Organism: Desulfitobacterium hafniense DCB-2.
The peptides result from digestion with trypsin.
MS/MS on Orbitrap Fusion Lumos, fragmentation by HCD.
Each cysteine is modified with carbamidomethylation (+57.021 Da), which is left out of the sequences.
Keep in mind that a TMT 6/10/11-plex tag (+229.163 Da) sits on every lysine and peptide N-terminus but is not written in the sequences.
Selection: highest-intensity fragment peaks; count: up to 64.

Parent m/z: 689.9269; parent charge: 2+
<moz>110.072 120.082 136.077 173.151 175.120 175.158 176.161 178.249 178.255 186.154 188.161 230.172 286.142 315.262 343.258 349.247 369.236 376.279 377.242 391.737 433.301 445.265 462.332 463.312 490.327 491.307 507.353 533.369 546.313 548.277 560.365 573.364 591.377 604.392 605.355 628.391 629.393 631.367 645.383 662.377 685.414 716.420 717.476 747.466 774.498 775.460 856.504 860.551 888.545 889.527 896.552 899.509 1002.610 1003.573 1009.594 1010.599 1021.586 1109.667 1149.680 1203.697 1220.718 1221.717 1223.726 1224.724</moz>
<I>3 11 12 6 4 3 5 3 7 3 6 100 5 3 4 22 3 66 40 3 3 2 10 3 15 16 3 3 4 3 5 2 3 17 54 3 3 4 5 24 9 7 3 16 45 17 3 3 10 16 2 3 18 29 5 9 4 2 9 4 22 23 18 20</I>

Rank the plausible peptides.
FIN(+0.98)GILDK, probability 0.99

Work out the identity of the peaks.
120.082 Imm-F | 230.172 cleaved tag | 286.142 internal IN(+0.98)G | 349.247 a1 | 376.279 y1 | 377.242 b1 | 445.265 y6++ | 462.332 a2 | 490.327 b2 | 491.307 y2 | 604.392 y3 | 605.355 b3 | 662.377 b4 | 717.476 y4 | 747.466 a5 | 774.498 y5 | 775.460 b5 | 860.551 a6 | 888.545 b6 | 889.527 y6 | 1002.610 y7 | 1003.573 b7

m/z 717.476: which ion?
m/z 717.476 is labelled y4, which refers to the last 4 residues (ILDK), charge 1+.

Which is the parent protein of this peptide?
Transcription antitermination protein NusB (nusB, B8FQ61), residues 122 to 129.

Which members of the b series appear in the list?
b1, b2, b3, b4, b5, b6 and b7.